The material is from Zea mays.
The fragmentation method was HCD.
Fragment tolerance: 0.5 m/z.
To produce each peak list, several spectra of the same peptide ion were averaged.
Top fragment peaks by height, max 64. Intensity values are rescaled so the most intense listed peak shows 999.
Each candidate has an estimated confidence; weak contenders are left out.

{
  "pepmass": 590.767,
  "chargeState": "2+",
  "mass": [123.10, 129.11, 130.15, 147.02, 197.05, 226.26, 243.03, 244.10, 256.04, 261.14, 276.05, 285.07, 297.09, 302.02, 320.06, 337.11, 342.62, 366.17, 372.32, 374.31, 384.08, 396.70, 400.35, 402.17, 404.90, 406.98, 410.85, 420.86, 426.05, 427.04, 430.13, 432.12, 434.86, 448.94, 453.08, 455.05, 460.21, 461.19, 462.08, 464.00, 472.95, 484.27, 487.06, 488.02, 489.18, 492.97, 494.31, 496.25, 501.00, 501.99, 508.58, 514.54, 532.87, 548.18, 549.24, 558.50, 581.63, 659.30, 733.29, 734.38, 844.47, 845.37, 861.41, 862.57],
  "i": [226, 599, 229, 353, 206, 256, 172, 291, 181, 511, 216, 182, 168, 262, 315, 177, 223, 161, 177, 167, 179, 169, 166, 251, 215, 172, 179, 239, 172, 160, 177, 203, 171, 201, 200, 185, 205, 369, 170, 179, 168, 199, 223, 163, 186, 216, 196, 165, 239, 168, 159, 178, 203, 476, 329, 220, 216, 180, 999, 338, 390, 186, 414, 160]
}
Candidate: DGM(ox)QGQSSLNK 99%
Modifications: oxidation on M3; Share of listed intensity explained: 40%
Peak annotations: 129.11 = y1-H2O; 147.02 = y1; 243.03 = y2-H2O; 244.10 = y2-NH3; 261.14 = y2; 302.02 = b3-H2O; 320.06 = b3; 374.31 = y3; 430.13 = b4-H2O; 461.19 = y4; 487.06 = b5-H2O; 548.18 = y5; 581.63 = p-H2O++; 659.30 = y6-NH3; 733.29 = y7; 734.38 = y7 iso1; 861.41 = y8; 862.57 = y8 iso1